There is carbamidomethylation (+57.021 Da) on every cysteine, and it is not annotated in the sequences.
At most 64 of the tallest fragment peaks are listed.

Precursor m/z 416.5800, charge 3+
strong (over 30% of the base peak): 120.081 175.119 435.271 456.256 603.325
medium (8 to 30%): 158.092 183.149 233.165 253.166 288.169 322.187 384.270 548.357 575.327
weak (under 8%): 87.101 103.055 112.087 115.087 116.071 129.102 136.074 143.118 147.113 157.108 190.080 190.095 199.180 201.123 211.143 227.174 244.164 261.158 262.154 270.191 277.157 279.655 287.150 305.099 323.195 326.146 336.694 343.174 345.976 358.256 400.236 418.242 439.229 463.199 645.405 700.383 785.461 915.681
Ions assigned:
mz,ion
175.119,y1
322.187,y2
435.271,y3
548.357,y4
645.405,y5
270.191,b2
456.256,b4
603.325,b5
700.383,b6
157.108,y1-H2O
158.092,y1-NH3
418.242,y3-NH3
253.166,b2-NH3
439.229,b4-NH3
575.327,a5
183.149,int. PI-CO
199.180,int. IL-CO
211.143,int. PI
227.174,int. IL
233.165,int. LF-CO
261.158,int. LF
343.174,int. RAD
112.087,imm R-NH3
120.081,imm F
Putative peptide: IRADFPILFR, probability 99%
PTMs: none
Molecular formula: C60H94N16O13
Precursor error: -0.4 ppm
Intensity explained: 84%
Bonds covered: 7 of 9
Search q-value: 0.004
Order not fixed by the main ion series: I1-R2, A3-D4

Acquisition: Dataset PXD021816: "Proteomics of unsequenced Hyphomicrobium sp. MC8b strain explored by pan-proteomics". The sample derives from Hyphomicrobium sp. MC8b. Recorded for this sample: strain: MC8b; material: cells; medium: mineral minimal medium; time: exponential phase; genome: PRJEB40967. Protein digestion was performed with trypsin. The spectra were recorded on Q Exactive HF.